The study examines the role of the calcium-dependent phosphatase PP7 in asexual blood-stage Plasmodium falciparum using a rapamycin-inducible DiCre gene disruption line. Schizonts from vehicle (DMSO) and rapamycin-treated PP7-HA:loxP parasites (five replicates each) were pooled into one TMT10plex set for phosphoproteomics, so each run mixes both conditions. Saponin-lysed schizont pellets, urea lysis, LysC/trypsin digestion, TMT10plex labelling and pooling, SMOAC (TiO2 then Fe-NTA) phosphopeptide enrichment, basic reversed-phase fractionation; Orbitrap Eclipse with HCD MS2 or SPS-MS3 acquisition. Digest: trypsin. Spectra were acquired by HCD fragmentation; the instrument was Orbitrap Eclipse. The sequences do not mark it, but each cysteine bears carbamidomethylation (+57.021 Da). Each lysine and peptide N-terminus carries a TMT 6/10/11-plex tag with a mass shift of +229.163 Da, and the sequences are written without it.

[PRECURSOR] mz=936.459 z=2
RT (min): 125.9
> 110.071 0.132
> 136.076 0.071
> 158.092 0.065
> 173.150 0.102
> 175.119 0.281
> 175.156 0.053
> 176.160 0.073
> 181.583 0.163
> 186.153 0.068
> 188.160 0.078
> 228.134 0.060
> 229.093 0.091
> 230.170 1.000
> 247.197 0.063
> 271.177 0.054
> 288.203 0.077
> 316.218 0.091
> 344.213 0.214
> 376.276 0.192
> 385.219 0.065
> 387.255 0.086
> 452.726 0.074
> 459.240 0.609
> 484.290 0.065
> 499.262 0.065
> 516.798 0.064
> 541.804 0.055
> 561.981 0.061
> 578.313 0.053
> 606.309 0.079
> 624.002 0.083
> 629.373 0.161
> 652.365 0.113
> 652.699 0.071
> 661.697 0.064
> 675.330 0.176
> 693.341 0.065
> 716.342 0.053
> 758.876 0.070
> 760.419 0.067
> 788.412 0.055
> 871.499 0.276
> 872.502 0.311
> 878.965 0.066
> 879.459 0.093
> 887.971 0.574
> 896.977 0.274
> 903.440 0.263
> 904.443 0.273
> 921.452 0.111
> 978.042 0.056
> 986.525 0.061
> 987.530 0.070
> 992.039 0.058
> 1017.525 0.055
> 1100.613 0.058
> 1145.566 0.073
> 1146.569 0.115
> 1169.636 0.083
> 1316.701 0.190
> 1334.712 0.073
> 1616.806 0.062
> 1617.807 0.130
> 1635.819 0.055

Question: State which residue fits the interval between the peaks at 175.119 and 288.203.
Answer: Gap 113.084: leucine or isoleucine (L/I), residue mass 113.084.

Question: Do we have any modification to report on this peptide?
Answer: Yes, the peptide is modified: phosphorylation on S4.

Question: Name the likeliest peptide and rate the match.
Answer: NDFS(+79.97)IDIELNNIR
Probability correct: 99%

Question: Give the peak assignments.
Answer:
y1 175.119
y2 288.203
y5 629.373
y7 871.499
y8 986.525
b1 344.213
b2 459.240
b3 606.309
y1-NH3 158.092
y2-NH3 271.177
y3-NH3 385.219
y4-NH3 499.262
b4-H3PO4 675.330
b5-H3PO4 788.412
b6-H3PO4 903.440
b8-H3PO4 1145.566
a1 316.218
a3 578.313
whole tag 230.170
b6-H3PO4 isotope 904.443
y8 isotope 987.530

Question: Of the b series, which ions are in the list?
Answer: b1, b2 and b3.